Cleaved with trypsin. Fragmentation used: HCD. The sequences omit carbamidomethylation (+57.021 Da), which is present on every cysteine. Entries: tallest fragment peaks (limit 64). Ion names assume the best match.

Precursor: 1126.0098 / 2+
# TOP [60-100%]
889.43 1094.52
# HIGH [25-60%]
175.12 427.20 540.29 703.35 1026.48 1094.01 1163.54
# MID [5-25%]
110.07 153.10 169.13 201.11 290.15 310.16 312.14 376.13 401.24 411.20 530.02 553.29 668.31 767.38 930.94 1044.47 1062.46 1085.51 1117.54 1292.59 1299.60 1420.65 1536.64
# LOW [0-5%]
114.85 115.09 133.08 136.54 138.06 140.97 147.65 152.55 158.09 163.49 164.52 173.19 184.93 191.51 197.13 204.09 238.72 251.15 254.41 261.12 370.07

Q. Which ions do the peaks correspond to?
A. 175.12 y1 +R | 290.15 y2 +D | 427.20 y3 +H | 540.29 y4 +L | 703.35 y5 +Y | 889.43 y6 +W | 1026.48 y7 +H | 1163.54 y8 +H | 1292.59 y9 +E | 1420.65 y10 +Q | 197.13 b2 +VP | 158.09 y1-17 | 310.16 b3-18 | 411.20 b4-64 | 767.38 b7-64 | 169.13 a2 | 1094.01 parent-64^2 | 251.15 internal LH | 376.13 internal PMM[Oxidation] | 110.07 imm(H) | 1094.52 parent-64^2 13C

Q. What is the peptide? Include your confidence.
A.
1. VPMM[Oxidation]LQDQEHHWYLHDR, probability 85%
2. VPM[Oxidation]MLQDQEHHWYLHDR, probability 15%
The site of the modification is ambiguous.

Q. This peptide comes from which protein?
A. Kallistatin (SERPINA4, P29622), residues 243 to 259.